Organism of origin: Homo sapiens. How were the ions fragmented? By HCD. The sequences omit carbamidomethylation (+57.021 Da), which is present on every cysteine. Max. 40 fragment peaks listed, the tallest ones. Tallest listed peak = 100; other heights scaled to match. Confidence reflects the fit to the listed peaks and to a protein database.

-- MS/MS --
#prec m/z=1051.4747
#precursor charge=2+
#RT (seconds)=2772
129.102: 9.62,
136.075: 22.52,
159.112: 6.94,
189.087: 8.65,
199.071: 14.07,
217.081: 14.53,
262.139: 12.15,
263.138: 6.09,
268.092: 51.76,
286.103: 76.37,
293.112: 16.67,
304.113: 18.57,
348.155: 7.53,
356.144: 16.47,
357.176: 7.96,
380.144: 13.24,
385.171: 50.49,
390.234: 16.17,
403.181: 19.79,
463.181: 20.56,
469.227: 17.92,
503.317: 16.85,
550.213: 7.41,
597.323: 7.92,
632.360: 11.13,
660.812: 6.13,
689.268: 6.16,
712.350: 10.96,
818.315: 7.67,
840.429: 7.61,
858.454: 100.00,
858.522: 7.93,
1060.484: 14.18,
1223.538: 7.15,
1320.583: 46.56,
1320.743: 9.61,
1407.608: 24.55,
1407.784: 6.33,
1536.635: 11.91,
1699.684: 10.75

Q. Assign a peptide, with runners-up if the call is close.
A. DTSVYESPYSDPEELKDK
Chance of being right: 99%

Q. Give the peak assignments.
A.
129.102  y1-H2O
136.075  imm Y
189.087  a2
199.071  b2-H2O
217.081  b2
262.139  y2
263.138  internal VY
286.103  b3-H2O
293.112  internal YE
304.113  b3
348.155  internal SPY
356.144  internal PEE
380.144  internal YES
385.171  b4-H2O
390.234  y3
403.181  b4
463.181  internal PYSD
469.227  internal PEEL
503.317  y4
597.323  internal PEELK
632.360  y5
660.812  y11^2
712.350  internal PEELKD
858.454  y7